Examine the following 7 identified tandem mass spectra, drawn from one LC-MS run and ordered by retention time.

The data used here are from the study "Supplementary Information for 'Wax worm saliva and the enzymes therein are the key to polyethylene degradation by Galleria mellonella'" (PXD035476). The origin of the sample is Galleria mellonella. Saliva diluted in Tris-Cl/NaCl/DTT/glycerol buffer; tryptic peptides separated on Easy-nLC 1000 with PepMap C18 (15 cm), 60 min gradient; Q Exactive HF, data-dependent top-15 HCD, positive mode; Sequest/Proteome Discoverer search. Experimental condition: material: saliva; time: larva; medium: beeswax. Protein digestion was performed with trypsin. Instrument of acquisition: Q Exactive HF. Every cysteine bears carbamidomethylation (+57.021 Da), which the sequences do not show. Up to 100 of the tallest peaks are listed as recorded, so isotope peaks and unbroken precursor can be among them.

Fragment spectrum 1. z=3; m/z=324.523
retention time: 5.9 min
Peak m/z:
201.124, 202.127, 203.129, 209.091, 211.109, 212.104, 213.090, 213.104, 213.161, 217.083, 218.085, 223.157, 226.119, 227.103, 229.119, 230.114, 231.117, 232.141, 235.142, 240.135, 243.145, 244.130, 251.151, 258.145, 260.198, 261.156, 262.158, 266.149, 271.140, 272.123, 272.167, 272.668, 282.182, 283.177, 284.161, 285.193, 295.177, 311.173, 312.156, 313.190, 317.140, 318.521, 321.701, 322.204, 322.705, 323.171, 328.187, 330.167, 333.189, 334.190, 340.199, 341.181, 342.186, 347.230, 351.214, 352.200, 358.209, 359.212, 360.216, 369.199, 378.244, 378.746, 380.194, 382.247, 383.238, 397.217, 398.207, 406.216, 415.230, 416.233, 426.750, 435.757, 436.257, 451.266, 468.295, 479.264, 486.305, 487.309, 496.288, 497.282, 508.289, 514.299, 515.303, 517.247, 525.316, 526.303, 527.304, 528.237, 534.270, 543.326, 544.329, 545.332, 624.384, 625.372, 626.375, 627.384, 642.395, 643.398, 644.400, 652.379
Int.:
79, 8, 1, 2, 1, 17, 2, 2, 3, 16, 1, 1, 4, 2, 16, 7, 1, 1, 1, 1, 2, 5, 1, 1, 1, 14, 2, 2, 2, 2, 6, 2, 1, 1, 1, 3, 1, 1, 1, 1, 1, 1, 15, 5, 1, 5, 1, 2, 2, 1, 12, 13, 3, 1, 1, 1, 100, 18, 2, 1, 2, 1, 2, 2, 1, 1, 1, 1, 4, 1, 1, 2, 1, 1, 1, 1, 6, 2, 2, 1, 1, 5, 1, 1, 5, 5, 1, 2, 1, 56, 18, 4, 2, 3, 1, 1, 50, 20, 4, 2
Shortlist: {"TDIVGKPNK": "high"}
Marked peaks: {"358.209": "y3", "201.124": "int(DI-CO)", "543.326": "y5", "642.395": "y6", "643.398": "y6 isotope", "359.212": "y3 isotope", "544.329": "y5 isotope", "212.104": "int(PN)", "229.119": "int(DI)", "217.083": "b2", "321.701": "y6^2", "261.156": "y2", "341.181": "y3-NH3", "340.199": "y3-H2O", "202.127": "int(DI-CO) isotope", "486.305": "y4", "272.167": "y5^2", "526.303": "y5-NH3", "322.204": "y6^2 isotope", "244.130": "y2-NH3", "644.400": "y6 2nd isotope", "545.332": "y5 2nd isotope", "625.372": "y6-NH3", "213.161": "int(IV)", "285.193": "int(VGK)", "342.186": "y3-NH3 isotope", "330.167": "b3", "243.145": "y2-H2O", "360.216": "y3 2nd isotope", "382.247": "int(VGKP)", "378.244": "y7^2", "435.757": "y8^2", "272.668": "y5^2 isotope", "262.158": "y2 isotope", "487.309": "y4 isotope", "468.295": "y4-H2O", "218.085": "b2 isotope", "527.304": "y5-NH3 isotope", "626.375": "y6-NH3 isotope", "283.177": "int(GKP)", "322.705": "y6^2 2nd isotope", "426.750": "y8-H2O^2", "328.187": "int(DIV)", "378.746": "y7^2 isotope", "436.257": "y8^2 isotope", "312.156": "b3-H2O", "313.190": "y6-NH3^2", "627.384": "y6-NH3 2nd isotope", "235.142": "y4-NH3^2", "318.521": "parent-H2O^3", "203.129": "int(DI-CO) 2nd isotope"}

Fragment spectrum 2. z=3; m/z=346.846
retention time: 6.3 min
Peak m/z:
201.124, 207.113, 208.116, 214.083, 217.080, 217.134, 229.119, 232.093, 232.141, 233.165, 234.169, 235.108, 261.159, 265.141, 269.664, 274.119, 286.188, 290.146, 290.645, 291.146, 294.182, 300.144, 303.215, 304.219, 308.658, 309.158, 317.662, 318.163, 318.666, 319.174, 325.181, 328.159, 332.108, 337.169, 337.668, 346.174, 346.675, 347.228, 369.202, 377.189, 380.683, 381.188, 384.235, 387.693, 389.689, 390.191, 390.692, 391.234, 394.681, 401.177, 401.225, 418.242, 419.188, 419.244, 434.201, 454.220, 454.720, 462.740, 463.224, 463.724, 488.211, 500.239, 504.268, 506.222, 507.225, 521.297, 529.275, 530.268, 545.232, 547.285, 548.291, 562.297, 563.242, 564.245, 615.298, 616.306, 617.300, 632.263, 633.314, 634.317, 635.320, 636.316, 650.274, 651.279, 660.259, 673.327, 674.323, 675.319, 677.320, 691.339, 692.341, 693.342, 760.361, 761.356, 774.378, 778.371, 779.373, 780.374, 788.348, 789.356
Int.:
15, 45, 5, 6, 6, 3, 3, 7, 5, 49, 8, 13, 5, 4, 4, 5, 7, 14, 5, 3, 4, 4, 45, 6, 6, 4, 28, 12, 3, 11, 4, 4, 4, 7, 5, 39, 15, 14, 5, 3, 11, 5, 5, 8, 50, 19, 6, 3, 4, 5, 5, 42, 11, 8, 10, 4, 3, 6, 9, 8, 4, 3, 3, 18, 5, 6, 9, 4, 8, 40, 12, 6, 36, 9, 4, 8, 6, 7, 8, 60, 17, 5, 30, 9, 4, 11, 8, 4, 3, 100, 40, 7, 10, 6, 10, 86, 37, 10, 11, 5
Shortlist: {"LFSGSEDRK": "high"}
Marked peaks: {"691.339": "y6", "778.371": "y7", "634.317": "y5", "389.689": "y7^2", "233.165": "a2", "207.113": "int(FS-CO)", "303.215": "y2", "418.242": "y3", "692.341": "y6 isotope", "547.285": "y4", "779.373": "y7 isotope", "317.662": "y5^2", "390.191": "y7^2 isotope", "635.320": "y5 isotope", "235.108": "int(FS)", "318.163": "y5^2 isotope", "548.291": "y4 isotope", "380.683": "y7-H2O^2", "673.327": "y6-H2O", "760.361": "y7-H2O", "780.374": "y7 2nd isotope", "529.275": "y4-H2O", "463.224": "y8^2", "616.306": "y5-H2O", "419.244": "y3 isotope", "463.724": "y8^2 isotope", "234.169": "a2 isotope", "693.342": "y6 2nd isotope", "286.188": "y2-NH3", "337.169": "y6-H2O^2", "232.093": "int(SGS)", "214.083": "int(SGS-H2O)", "390.692": "y7^2 2nd isotope", "304.219": "y2 isotope", "308.658": "y5-H2O^2", "261.159": "b2", "208.116": "int(FS-CO) isotope", "337.668": "y6-H2O^2 isotope", "401.177": "int(EDR)", "381.188": "y7-H2O^2 isotope", "488.211": "int(SEDR)", "265.141": "y4-H2O^2", "332.108": "int(SED)", "454.220": "y8-H2O^2", "309.158": "y5-H2O^2 isotope", "454.720": "y8-H2O^2 isotope", "318.666": "y5^2 2nd isotope"}

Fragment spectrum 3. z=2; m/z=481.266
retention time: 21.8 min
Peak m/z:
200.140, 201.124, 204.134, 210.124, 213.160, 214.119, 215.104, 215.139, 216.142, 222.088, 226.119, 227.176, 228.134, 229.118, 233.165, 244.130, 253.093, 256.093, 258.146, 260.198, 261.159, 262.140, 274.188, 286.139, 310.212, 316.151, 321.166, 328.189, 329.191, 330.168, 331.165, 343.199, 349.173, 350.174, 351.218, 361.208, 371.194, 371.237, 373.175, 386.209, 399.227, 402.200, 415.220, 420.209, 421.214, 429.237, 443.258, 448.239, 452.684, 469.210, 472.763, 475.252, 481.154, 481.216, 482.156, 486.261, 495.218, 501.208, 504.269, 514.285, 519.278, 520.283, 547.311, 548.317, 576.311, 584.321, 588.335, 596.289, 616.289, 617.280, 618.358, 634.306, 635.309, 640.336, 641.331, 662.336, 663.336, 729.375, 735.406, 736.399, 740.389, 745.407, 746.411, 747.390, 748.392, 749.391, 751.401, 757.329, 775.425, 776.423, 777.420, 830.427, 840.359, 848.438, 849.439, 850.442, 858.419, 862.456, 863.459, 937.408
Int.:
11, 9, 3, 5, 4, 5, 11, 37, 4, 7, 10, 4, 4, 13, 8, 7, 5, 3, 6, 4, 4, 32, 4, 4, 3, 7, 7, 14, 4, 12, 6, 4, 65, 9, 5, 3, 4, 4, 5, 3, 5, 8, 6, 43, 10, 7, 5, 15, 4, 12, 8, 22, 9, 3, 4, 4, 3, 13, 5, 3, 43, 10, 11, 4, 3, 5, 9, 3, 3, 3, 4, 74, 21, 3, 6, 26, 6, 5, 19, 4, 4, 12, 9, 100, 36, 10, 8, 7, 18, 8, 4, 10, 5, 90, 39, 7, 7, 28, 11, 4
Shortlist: {"ITIDVASDK": "high"}
Marked peaks: {"747.390": "y7", "848.438": "y8", "634.306": "y6", "349.173": "y3", "420.209": "y4", "519.278": "y5", "849.439": "y8 isotope", "215.139": "b2", "748.392": "y7 isotope", "262.140": "y2", "635.309": "y6 isotope", "328.189": "int(IDV)", "229.118": "int(ID)", "330.168": "int(TID)", "215.104": "int(DV)", "520.283": "y5 isotope", "749.391": "y7 2nd isotope", "421.214": "y4 isotope", "830.427": "y8-H2O", "350.174": "y3 isotope", "201.124": "int(ID-CO)", "402.200": "y4-H2O", "850.442": "y8 2nd isotope", "244.130": "y2-H2O", "429.237": "int(TIDV)", "258.146": "int(VAS)", "331.165": "y3-H2O", "373.175": "int(DVAS)", "729.375": "y7-H2O", "399.227": "int(IDVA)", "329.191": "int(IDV) isotope", "286.139": "int(DVA)", "216.142": "b2 isotope", "310.212": "b3-H2O", "616.289": "y6-H2O", "617.280": "y6-NH3"}

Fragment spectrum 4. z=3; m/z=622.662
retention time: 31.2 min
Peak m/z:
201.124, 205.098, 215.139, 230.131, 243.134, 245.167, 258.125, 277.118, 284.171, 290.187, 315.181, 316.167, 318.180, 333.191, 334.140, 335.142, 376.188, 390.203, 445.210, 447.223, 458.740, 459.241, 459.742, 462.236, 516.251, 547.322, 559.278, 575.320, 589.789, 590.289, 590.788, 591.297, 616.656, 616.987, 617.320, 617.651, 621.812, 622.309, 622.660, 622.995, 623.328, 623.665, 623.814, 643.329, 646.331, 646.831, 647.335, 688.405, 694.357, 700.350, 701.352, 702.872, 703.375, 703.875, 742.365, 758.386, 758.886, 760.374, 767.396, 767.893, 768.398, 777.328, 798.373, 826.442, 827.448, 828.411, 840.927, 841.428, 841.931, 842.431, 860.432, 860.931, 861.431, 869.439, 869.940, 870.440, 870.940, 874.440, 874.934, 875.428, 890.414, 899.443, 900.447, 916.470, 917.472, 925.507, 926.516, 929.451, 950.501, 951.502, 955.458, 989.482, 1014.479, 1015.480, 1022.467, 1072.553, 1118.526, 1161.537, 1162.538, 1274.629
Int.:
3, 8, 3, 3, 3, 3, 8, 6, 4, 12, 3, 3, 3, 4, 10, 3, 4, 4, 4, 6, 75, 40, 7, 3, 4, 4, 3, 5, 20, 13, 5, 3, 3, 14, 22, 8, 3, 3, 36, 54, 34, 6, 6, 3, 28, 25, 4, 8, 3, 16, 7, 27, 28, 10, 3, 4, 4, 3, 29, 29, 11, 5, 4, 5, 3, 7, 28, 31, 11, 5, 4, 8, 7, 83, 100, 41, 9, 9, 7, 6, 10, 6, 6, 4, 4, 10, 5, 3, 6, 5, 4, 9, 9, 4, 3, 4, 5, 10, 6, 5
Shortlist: {"KGFELLFDAQGSQNRR": "high"}
Marked peaks: {"869.940": "y15^2 isotope", "869.439": "y15^2", "458.740": "y8^2", "622.995": "parent^3 isotope", "870.440": "y15^2 2nd isotope", "459.241": "y8^2 isotope", "622.660": "parent^3", "623.328": "parent^3 2nd isotope", "841.428": "y14^2 isotope", "767.893": "y13^2 isotope", "767.396": "y13^2", "840.927": "y14^2", "703.375": "y12^2 isotope", "646.331": "y11^2", "702.872": "y12^2", "646.831": "y11^2 isotope", "617.320": "parent-NH3^3 isotope", "589.789": "y10^2", "700.350": "y6-NH3", "616.987": "parent-NH3^3", "590.289": "y10^2 isotope", "768.398": "y13^2 2nd isotope", "841.931": "y14^2 2nd isotope", "334.140": "int(GFE)", "1161.537": "y10-NH3", "703.875": "y12^2 2nd isotope", "870.940": "y15^2 3rd isotope", "1014.479": "y9-NH3", "205.098": "int(GF)", "617.651": "parent-NH3^3 2nd isotope", "688.405": "b6", "860.931": "y15-NH3^2", "861.431": "y15-NH3^2 isotope", "459.742": "y8^2 2nd isotope", "701.352": "y6-NH3 isotope", "828.411": "y7-NH3", "623.665": "parent^3 3rd isotope", "1162.538": "y10-NH3 isotope", "447.223": "int(GFEL)", "950.501": "b8", "900.447": "y8-NH3 isotope", "899.443": "y8-NH3", "277.118": "int(FE)", "951.502": "b8 isotope", "842.431": "y14^2 3rd isotope", "575.320": "b5", "590.788": "y10^2 2nd isotope", "1274.629": "y11-NH3", "758.886": "y13-NH3^2", "1015.480": "y9-NH3 isotope", "390.203": "int(FEL)", "758.386": "y13-H2O^2", "445.210": "b4-NH3", "516.251": "y9^2", "647.335": "y11^2 2nd isotope", "917.472": "y8 isotope", "860.432": "y15-H2O^2", "376.188": "int(LFD)", "547.322": "a5", "916.470": "y8", "333.191": "b3", "243.134": "int(EL)", "616.656": "parent-H2O^3", "315.181": "b3-H2O", "462.236": "b4", "316.167": "b3-NH3", "215.139": "int(EL-CO)", "335.142": "int(GFE) isotope", "694.357": "y12-NH3^2", "643.329": "y5-NH3"}

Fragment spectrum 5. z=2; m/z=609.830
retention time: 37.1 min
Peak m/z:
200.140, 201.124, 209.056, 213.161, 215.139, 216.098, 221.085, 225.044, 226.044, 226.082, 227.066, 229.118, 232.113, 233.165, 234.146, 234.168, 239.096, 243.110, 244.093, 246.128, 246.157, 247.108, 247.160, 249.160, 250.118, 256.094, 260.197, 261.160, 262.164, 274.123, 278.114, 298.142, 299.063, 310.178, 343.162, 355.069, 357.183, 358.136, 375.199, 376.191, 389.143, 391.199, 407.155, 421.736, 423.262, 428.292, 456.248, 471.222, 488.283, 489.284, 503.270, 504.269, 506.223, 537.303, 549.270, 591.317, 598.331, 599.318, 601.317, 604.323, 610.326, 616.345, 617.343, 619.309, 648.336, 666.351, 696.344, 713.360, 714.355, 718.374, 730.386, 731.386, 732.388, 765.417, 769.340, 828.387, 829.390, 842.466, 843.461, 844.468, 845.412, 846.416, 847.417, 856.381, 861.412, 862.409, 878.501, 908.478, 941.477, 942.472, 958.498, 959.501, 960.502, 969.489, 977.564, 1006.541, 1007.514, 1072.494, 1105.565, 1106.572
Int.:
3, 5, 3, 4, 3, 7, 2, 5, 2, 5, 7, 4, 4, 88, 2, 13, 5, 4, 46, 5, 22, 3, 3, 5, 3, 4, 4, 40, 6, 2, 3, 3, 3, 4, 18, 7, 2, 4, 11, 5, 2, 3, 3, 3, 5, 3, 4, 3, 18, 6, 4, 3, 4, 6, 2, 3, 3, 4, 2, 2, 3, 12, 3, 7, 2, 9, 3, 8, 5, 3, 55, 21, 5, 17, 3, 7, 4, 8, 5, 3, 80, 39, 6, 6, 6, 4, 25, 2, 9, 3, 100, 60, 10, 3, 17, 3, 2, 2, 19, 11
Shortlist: {"LFLDNQLEAR": "high"}
Marked peaks: {"958.498": "y8", "233.165": "a2", "845.412": "y7", "959.501": "y8 isotope", "730.386": "y6", "261.160": "b2", "846.416": "y7 isotope", "246.157": "y2", "731.386": "y6 isotope", "1105.565": "y9", "343.162": "int(LDN)", "488.283": "y4", "234.168": "a2 isotope", "616.345": "y5", "375.199": "y3", "1106.572": "y9 isotope", "960.502": "y8 2nd isotope", "941.477": "y8-NH3", "713.360": "b6-H2O", "828.387": "y7-NH3", "262.164": "b2 isotope", "489.284": "y4 isotope", "847.417": "y7 2nd isotope", "732.388": "y6 2nd isotope", "201.124": "int(LD-CO)", "829.390": "y7-NH3 isotope", "243.110": "int(NQ)", "229.118": "int(LD)", "358.136": "int(DNQ)", "599.318": "y5-NH3", "942.472": "y8-NH3 isotope", "617.343": "y5 isotope", "598.331": "y5-H2O", "471.222": "int(LDNQ)", "247.160": "y2 isotope", "601.317": "parent-NH3^2"}

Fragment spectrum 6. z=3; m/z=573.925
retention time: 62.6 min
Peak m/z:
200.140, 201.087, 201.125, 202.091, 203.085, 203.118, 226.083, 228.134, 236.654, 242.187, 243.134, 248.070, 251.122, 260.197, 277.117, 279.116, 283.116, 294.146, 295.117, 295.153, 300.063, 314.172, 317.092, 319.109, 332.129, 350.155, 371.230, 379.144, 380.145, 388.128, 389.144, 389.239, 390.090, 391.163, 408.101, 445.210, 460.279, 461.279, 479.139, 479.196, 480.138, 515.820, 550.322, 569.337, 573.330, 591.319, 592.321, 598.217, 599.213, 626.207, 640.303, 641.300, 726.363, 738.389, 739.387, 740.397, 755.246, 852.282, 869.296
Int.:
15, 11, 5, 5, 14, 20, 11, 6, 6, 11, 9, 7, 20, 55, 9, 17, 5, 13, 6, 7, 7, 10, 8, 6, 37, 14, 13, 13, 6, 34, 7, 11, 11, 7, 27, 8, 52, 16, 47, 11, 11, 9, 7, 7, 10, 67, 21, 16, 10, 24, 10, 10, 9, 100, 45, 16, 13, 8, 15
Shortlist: {"CSCAFENIFMAELK": "high"}
Marked peaks: {"738.389": "y6", "591.319": "y5", "260.197": "y2", "460.279": "y4", "479.139": "b4", "739.387": "y6 isotope", "332.129": "int(MAE)", "408.101": "b3", "626.207": "b5", "592.321": "y5 isotope", "251.122": "int(FM-CO)", "279.116": "int(FM)", "461.279": "y4 isotope", "598.217": "a5", "869.296": "b7", "200.140": "int(NI-CO)", "350.155": "int(FMA)", "203.085": "int(MA)", "379.144": "int(CAF)", "371.230": "y3-H2O", "755.246": "b6", "201.087": "int(AE)", "242.187": "y2-H2O", "479.196": "int(FMAE)", "389.239": "y3", "480.138": "b4 isotope", "390.090": "b3-H2O", "314.172": "int(AEL)", "277.117": "int(FE)", "243.134": "int(EL)", "445.210": "int(MAEL)", "391.163": "int(FEN)", "248.070": "b2", "380.145": "int(CAF) isotope", "319.109": "int(SCA)", "228.134": "int(NI)"}

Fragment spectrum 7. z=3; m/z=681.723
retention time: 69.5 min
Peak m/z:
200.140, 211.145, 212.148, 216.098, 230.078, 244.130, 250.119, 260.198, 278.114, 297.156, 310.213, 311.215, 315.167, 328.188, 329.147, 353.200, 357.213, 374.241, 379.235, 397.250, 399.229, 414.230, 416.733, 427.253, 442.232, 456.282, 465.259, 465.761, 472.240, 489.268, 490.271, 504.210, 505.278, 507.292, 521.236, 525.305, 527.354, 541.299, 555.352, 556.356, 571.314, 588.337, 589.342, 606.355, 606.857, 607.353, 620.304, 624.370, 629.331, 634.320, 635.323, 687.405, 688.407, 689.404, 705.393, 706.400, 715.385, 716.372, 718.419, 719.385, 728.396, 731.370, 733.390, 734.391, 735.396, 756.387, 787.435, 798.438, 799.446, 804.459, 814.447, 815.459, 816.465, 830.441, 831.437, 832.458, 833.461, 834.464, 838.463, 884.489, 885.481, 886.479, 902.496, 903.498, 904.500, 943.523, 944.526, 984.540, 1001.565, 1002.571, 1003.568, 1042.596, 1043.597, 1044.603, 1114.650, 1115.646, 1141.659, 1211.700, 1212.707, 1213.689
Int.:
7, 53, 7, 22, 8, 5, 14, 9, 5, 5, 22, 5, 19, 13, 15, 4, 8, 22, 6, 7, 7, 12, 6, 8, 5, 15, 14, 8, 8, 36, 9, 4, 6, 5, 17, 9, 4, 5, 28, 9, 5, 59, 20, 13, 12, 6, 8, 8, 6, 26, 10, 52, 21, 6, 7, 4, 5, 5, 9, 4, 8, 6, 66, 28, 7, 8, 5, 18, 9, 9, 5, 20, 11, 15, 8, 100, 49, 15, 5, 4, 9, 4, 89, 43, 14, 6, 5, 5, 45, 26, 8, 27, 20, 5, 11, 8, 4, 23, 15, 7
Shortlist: {"NYKDLVVPLVSQVVDNLK": "high"}
Marked peaks: {"832.458": "b7", "902.496": "y8", "733.390": "b6", "588.337": "y5", "211.145": "int(PL)", "687.405": "y6", "833.461": "b7 isotope", "1001.565": "y9", "903.498": "y8 isotope", "489.268": "y4", "734.391": "b6 isotope", "1042.596": "b9", "634.320": "b5", "1002.571": "y9 isotope", "1211.700": "y11", "374.241": "y3", "216.098": "int(SQ)", "310.213": "int(VPL)", "688.407": "y6 isotope", "815.459": "y7", "1043.597": "b9 isotope", "589.342": "y5 isotope", "315.167": "int(VSQ)", "798.438": "y7-NH3", "521.236": "b4", "1212.707": "y11 isotope", "834.464": "b7 2nd isotope", "456.282": "int(KDLV)", "329.147": "int(VDN)", "250.119": "a2", "465.259": "b8^2", "904.500": "y8 2nd isotope", "328.188": "int(DLV)", "606.355": "y11^2", "606.857": "y11^2 isotope", "816.465": "y7 isotope", "1114.650": "y10", "635.323": "b5 isotope", "804.459": "a7", "490.271": "y4 isotope", "260.198": "y2", "525.305": "int(PLVSQ)", "799.446": "y7-NH3 isotope", "1115.646": "y10 isotope", "230.078": "int(DN)", "465.761": "b8^2 isotope", "624.370": "int(PLVSQV)", "472.240": "y4-NH3", "427.253": "int(DLVV)", "357.213": "y3-NH3", "1003.568": "y9 2nd isotope", "212.148": "int(PL) isotope", "735.396": "b6 2nd isotope", "399.229": "y7-H2O^2", "705.393": "a6", "607.353": "y11^2 2nd isotope", "416.733": "b7^2", "311.215": "int(VPL) isotope", "715.385": "b6-H2O", "984.540": "y9-NH3", "1044.603": "b9 2nd isotope", "814.447": "b7-H2O", "278.114": "b2", "571.314": "y5-NH3", "244.130": "int(KD)", "442.232": "int(QVVD)", "297.156": "int(VSQ-H2O)", "504.210": "b4-NH3", "706.400": "a6 isotope", "884.489": "y8-H2O", "1141.659": "b10"}